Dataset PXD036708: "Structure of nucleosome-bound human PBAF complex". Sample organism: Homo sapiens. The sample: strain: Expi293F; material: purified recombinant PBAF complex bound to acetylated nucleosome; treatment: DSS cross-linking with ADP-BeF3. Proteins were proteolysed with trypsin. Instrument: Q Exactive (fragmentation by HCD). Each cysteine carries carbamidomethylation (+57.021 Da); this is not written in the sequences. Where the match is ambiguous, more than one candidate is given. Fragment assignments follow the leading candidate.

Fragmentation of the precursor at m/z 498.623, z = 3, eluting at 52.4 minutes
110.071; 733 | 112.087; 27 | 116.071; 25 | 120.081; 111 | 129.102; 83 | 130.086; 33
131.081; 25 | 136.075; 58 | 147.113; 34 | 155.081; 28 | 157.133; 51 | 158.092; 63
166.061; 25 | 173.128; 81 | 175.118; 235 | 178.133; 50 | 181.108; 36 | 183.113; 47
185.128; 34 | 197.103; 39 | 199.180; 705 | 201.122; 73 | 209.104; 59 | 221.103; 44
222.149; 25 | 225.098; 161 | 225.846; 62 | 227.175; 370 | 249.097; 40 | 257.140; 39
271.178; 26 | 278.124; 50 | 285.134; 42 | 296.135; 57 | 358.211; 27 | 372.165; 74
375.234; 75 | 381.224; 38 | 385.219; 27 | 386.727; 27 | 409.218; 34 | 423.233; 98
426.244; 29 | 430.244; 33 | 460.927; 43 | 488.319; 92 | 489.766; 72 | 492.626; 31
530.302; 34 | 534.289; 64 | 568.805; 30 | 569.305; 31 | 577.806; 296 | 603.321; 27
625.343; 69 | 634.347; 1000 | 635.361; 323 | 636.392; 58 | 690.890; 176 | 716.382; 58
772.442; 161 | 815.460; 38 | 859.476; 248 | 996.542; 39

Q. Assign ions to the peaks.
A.
175.118 y(1)
375.234 y(3)
488.319 y(4)
772.442 y(6)
386.727 y(6)++
996.542 y(8)
534.289 y(9)++
577.806 y(10)++
634.347 y(11)++
423.233 y(11)+++
690.890 y(12)++
460.927 y(12)+++
227.175 b(2)
859.476 b(8)
430.244 b(8)++
158.092 y(1)-NH3
271.178 y(2)-NH3
358.211 y(3)-NH3
489.766 y(8)-H2O++
568.805 y(10)-H2O++
625.343 y(11)-H2O++
199.180 a(2)
173.128 internal LS-CO
181.108 internal AH-CO
183.113 internal LS-H2O
197.103 internal HS-CO
201.122 internal LS
209.104 internal AH
225.098 internal HS
257.140 internal HF-CO
278.124 internal SAH-H2O
285.134 internal HF
296.135 internal SAH
372.165 internal SHF
409.218 internal LSAH
110.071 H immonium
112.087 R-NH3 immonium
120.081 F immonium
569.305 y(10)-H2O++ 13C

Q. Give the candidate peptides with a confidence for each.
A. LLLSAHSHFISLR (confidence 0.99)